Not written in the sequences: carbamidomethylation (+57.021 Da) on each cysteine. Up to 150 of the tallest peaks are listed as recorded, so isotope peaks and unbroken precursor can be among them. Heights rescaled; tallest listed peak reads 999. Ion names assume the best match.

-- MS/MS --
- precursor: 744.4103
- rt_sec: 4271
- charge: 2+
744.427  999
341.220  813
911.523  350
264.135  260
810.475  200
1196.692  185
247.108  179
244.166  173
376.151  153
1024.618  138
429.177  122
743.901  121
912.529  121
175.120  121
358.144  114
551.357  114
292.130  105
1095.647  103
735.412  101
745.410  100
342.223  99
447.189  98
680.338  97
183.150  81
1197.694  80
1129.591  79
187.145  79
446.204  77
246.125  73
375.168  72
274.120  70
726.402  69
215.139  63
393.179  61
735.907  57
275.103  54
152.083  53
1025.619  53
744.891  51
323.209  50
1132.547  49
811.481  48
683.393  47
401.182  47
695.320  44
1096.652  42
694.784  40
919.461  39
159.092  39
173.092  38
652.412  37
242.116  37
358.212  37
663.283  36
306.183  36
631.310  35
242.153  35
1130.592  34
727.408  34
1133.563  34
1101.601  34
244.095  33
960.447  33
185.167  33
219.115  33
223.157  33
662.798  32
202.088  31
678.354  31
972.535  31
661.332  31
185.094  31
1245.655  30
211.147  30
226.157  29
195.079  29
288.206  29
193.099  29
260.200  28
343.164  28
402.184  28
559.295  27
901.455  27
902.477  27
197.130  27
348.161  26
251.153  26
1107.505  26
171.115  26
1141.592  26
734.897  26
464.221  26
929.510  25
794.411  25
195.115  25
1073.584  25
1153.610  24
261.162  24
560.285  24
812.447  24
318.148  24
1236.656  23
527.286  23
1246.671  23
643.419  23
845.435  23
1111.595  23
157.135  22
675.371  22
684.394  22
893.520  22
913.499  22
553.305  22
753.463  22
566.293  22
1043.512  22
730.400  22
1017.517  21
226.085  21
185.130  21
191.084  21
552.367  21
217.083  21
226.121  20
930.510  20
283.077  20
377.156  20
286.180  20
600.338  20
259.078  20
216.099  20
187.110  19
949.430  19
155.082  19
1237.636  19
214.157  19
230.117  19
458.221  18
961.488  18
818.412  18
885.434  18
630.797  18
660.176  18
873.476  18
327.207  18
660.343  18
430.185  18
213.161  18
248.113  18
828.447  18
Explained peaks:
244.166: y_2
341.220: y_3
551.357: y_5
652.412: y_6
810.475: y_8
911.523: y_9
1024.618: y_10
1095.647: y_11
1196.692: y_12
292.130: b_2
393.179: b_3
464.221: b_4
678.354: b_6
226.157: y_2-H2O
323.209: y_3-H2O
893.520: y_9-H2O
274.120: b_2-H2O
275.103: b_2-NH3
375.168: b_3-H2O
376.151: b_3-NH3
446.204: b_4-H2O
447.189: b_4-NH3
559.295: b_5-H2O
660.343: b_6-H2O
818.412: b_8-H2O
919.461: b_9-H2O
1129.591: b_11-H2O
264.135: a_2
735.412: p-H2O++
155.082: TA-H2O internal
157.135: AL-CO internal
173.092: TA internal
183.150: PL-CO internal
185.130: AL internal
187.145: LT-CO internal
195.115: PP internal
197.130: LT-H2O internal
211.147: PL internal
215.139: LT internal
286.180: TAL internal
342.223: y_3 M+1
377.156: b_3-NH3 M+1
735.907: p-H2O++ M+1
811.481: y_8 M+1
912.529: y_9 M+1
1025.619: y_10 M+1
1096.652: y_11 M+1
1130.592: b_11-H2O M+1
1197.694: y_12 M+1
Peptide call: QYTALTGTTPLPPK
Confidence in the match: 99%
Modified residues: none
Elemental formula: C68H110N16O21
Calculated mass: 1486.8031 Da
Precursor mass error: +1.9 ppm
Precursor neutral mass: 1486.806 Da
Residues whose order the peaks leave open: Q1-Y2, G7-T8, P10-L11, P13-K14

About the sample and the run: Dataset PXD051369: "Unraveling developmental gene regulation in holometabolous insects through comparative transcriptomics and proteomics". Source species: Bombyx mori. Experimental condition: material: whole animal; time: pupa, day 3 post-pupation; stage: pupa. The digesting enzyme was trypsin. The measurements used Orbitrap Exploris 480 as the mass spectrometer and HCD for fragmentation.